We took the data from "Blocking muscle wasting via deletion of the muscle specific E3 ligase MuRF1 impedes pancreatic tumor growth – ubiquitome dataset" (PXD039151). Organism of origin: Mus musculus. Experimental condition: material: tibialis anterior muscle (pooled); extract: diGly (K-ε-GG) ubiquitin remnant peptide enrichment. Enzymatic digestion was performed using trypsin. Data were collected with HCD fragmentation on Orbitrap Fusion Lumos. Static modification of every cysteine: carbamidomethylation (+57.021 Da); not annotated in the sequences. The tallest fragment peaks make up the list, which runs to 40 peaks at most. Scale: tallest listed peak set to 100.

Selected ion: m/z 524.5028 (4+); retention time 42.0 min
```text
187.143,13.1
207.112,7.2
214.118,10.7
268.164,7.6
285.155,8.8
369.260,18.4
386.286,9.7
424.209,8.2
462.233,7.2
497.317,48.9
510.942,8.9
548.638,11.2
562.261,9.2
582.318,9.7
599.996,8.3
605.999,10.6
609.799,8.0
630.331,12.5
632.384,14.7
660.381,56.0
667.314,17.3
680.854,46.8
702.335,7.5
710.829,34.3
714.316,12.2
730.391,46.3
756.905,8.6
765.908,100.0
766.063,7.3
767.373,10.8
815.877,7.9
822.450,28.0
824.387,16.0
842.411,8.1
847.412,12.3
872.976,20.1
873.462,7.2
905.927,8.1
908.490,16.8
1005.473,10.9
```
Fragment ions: 710.829: y11++ | 667.314: y10++ | 824.387: y13++ | 714.316: y5 | 1005.473: y7 | 767.373: y12++ | 214.118: b2 | 562.261: b5 | 285.155: b3 | 905.927: y14++ | 842.411: y6 | 609.799: y9++ | 815.877: y13-NH3++ | 462.233: y3
Peptide: VNAYNLSDNVYKHDWEK (confidence 0.99)
Chemical formula: C94H135N25O30
Theoretical neutral mass: 2093.9807 Da
Matched intensity: 24%
Measured neutral mass: 2093.982 Da